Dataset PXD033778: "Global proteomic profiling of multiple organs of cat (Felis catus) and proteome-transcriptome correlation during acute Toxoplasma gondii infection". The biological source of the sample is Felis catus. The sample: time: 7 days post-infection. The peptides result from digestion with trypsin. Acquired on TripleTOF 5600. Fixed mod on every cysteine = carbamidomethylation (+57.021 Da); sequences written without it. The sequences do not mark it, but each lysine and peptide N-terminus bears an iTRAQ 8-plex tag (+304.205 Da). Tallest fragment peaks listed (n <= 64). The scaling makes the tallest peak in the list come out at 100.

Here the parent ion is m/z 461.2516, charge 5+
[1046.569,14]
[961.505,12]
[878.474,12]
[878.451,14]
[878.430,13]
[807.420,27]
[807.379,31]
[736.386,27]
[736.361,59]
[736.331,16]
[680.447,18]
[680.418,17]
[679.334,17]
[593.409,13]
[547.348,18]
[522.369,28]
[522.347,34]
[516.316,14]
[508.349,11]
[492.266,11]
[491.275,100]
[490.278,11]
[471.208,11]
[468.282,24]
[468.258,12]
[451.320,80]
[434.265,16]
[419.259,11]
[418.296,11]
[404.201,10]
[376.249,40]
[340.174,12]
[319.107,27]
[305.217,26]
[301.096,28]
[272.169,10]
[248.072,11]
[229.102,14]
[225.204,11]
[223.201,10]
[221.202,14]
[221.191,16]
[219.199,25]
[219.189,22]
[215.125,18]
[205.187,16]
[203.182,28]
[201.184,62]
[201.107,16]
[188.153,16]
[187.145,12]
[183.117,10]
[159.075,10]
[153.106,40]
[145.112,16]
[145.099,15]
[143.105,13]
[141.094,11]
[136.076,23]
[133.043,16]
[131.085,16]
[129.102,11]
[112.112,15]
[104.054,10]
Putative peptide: ADMGGAATICSAIVSAAK, fairly high, 90%
Molecular formula: C83[13C]14H168N26[15N]2O31S2; Explained intensity: 33%; Bond coverage: 8 of 17; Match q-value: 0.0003; Protein: Cytosol aminopeptidase (LAP3, A0ABI7ZES9); Taxon: Felis catus; Observed mass: 2301.222 Da
Assignments: y1 451.320; y2 522.347; y4 680.418; b1 376.249; b2 491.275; b4 679.334; b5 736.361; b7 878.430; int. CSA-H2O 301.096; int. CSA 319.107; imm M 104.054; imm C(cam) 133.043